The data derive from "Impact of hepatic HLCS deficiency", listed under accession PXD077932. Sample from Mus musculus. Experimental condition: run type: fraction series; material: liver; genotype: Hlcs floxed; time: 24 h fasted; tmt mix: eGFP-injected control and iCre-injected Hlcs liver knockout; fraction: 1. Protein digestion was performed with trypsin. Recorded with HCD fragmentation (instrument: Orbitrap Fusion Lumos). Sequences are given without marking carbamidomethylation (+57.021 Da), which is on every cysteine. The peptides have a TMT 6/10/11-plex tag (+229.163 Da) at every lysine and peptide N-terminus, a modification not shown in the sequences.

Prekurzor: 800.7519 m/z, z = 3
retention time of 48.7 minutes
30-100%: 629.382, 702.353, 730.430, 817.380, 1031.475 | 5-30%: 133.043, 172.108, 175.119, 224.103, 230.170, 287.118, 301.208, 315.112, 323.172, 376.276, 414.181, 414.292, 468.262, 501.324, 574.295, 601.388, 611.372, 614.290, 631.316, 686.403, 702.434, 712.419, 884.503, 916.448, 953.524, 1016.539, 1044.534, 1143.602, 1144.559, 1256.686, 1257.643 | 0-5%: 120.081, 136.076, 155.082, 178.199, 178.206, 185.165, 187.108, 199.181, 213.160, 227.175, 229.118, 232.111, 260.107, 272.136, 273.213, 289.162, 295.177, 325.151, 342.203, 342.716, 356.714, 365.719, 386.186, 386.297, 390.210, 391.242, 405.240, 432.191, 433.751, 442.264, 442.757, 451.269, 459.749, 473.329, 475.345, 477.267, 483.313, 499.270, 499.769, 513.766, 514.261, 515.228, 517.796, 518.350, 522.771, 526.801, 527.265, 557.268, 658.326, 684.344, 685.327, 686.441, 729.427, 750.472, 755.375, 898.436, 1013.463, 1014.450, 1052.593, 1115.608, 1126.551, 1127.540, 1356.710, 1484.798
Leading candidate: AISQTPGCVLLDVDAGPSTNR, very strong, 99%
Modified residues: only the fixed ones
Precursor error: +0.9 ppm
Explained intensity: 78%
From protein: Formimidoyltransferase-cyclodeaminase (Ftcd, Q91XD4)
Position in protein: 26-46
Species: Mus musculus
Order not fixed by the main ion series: P6-G7, P17-S18
Ion assignments: {"y1": 175.119, "y2": 289.162, "y3": 390.210, "y5": 574.295, "y6": 631.316, "y7": 702.353, "y8": 817.380, "y9": 916.448, "y10": 1031.475, "y11": 1144.559, "y12": 1257.643, "y13": 1356.710, "b1": 301.208, "b2": 414.292, "b3": 501.324, "b4": 629.382, "b5": 730.430, "b7": 884.503, "b8": 1044.534, "b9": 1143.602, "b10": 1256.686, "b12": 1484.798, "y2-17": 272.136, "y5-17": 557.268, "y6-17": 614.290, "y7-18": 684.344, "y7-17": 685.327, "y9-18": 898.436, "y10-18": 1013.463, "y10-17": 1014.450, "y11-18": 1126.551, "y11-17": 1127.540, "b3-18": 483.313, "b4-18": 611.372, "b5-18": 712.419, "a1": 273.213, "a2": 386.297, "a3": 473.329, "a4": 601.388, "a5": 702.434, "a8": 1016.539, "a9": 1115.608, "internal PG": 155.082, "internal VL-28": 185.165, "internal LL-28": 199.181, "internal VL": 213.160, "internal LL": 227.175, "internal LD": 229.118, "internal CV-28": 232.111, "internal CV": 260.107, "internal PGC": 315.112, "internal LLD": 342.203, "internal PGCV": 414.181, "internal PGCVL": 527.265, "imm(C(cam))": 133.043, "intact tag": 230.170}